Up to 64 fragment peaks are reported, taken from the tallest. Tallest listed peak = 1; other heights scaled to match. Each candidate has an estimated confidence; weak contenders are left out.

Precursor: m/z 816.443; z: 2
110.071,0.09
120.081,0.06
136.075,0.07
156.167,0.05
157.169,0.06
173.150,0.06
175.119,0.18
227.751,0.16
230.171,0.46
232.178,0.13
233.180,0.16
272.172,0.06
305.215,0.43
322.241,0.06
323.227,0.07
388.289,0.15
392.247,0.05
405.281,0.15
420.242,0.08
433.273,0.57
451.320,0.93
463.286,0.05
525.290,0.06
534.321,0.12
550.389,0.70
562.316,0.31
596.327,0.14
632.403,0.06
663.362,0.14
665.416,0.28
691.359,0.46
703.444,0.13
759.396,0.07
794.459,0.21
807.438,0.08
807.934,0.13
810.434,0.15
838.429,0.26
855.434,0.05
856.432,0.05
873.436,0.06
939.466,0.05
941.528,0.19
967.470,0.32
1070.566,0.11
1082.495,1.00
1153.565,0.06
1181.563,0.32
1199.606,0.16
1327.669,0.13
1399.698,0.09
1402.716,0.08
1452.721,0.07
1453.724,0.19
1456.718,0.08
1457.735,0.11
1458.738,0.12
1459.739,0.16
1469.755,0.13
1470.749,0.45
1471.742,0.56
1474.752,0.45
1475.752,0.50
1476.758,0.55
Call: [TMTpro]-QEEFEDVK[TMTpro] 99%
Theoretical neutral mass: 1630.8699 Da
Cleavages seen: 7 of 7
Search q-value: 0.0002
Protein: Mitogen-activated protein kinase kinase kinase 21 (MAP3K21, Q5TCX8)
Position in protein: 576-583
Observed mass: 1630.871 Da
Residues whose order the peaks leave open: none
Peak labels: Imm-F at 120.081, intact tag at 305.215, a1 at 405.281, b1 at 433.273, y1 at 451.320, a2 at 534.321, y2 at 550.389, b2 at 562.316, a3 at 663.362, y3 at 665.416, b3 at 691.359, y4 at 794.459, precursor-H2O^2 at 807.438, precursor-NH3^2 at 807.934, a4 at 810.434, b4 at 838.429, y5 at 941.528, b5 at 967.470, y6 at 1070.566, b6 at 1082.495, a7 at 1153.565, b7 at 1181.563, y7 at 1199.606

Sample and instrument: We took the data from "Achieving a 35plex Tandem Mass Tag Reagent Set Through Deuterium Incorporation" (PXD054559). The sample comes from Homo sapiens. Sample conditions: material: cells. Protease: trypsin. Fragmentation type: HCD.